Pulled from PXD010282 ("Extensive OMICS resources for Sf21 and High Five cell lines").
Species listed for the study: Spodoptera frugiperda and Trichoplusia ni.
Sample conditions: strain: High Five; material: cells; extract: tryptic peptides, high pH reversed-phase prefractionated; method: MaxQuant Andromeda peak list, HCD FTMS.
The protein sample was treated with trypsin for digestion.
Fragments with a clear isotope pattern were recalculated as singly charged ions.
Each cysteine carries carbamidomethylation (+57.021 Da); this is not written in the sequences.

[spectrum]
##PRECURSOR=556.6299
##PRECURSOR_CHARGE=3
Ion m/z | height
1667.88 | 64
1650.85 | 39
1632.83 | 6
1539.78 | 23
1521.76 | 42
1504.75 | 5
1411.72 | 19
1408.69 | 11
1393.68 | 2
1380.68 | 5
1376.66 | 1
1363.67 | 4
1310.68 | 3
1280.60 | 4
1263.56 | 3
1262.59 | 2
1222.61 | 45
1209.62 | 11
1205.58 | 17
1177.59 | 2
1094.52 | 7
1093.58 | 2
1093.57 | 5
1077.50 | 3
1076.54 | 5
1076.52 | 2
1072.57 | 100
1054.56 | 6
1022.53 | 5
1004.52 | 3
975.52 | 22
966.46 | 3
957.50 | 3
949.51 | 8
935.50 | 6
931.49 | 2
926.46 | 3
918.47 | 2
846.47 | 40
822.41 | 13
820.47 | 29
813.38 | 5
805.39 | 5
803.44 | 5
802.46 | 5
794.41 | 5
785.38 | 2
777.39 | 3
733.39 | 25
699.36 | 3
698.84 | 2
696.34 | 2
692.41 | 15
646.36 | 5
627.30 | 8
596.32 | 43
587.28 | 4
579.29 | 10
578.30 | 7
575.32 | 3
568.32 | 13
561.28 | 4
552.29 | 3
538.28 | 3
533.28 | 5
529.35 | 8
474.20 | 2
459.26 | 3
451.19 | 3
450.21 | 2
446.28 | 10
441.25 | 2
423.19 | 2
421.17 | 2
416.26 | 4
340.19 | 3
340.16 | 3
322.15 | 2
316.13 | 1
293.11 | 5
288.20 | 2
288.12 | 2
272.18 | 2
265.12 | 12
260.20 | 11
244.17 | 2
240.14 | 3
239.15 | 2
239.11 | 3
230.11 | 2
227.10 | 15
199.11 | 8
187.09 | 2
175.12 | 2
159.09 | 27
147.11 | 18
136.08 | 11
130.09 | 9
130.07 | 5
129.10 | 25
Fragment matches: 147.11 y(1) +K; 260.20 y(2) +L; 446.28 y(3) +W; 575.32 y(4) +E; 646.36 y(5) +A; 733.39 y(6) +S; 846.47 y(7) +L; 975.52 y(8) +E; 1072.57 y(9) +P; 1209.62 y(10) +H; 1310.68 y(11) +T; 1411.72 y(12) +T; 1539.78 y(13) +Q; 459.26 b(4); 596.32 b(5) +H; 822.41 b(7) +PE; 935.50 b(8) +L; 1022.53 b(9) +S; 1093.57 b(10) +A; 1222.61 b(11) +E; 1408.69 b(12) +W; 1521.76 b(13) +L; 129.10 y(1)-H2O; 130.09 y(1)-NH3; 957.50 y(8)-H2O; 1054.56 y(9)-H2O; 239.15 b(2)-H2O; 240.14 b(2)-NH3; 441.25 b(4)-H2O; 578.30 b(5)-H2O; 579.29 b(5)-NH3; 805.39 b(7)-NH3; 918.47 b(8)-NH3; 1004.52 b(9)-H2O; 1076.54 b(10)-NH3; 538.28 b(10)-H2O²⁺; 1205.58 b(11)-NH3; 696.34 b(12)-NH3²⁺; 1504.75 b(13)-NH3; 568.32 a(5); 794.41 a(7); 1380.68 a(12); 1667.88 precursor; 199.11 int PE-CO; 227.10 int PE; 230.11 int QT; 239.11 int TH; 288.12 int SAE; 316.13 int EW; 322.15 int TTH-H2O; 340.16 int TTH; 474.20 int SAEW; 627.30 int PELSAE; 159.09 imm(W)
Best candidate: KQTTHPELSAEWLK
Posterior probability: 0.99
Lower-ranked matches: none close
Modified residues: none
Calculated mass: 1666.8679 Da
Backbone bonds with an ion: 13 of 13
Source protein: 26S proteasome non-ATPase regulatory subunit 13 (LOC118280467, A0A2H1VPB4)
Precursor neutral mass: 1666.868 Da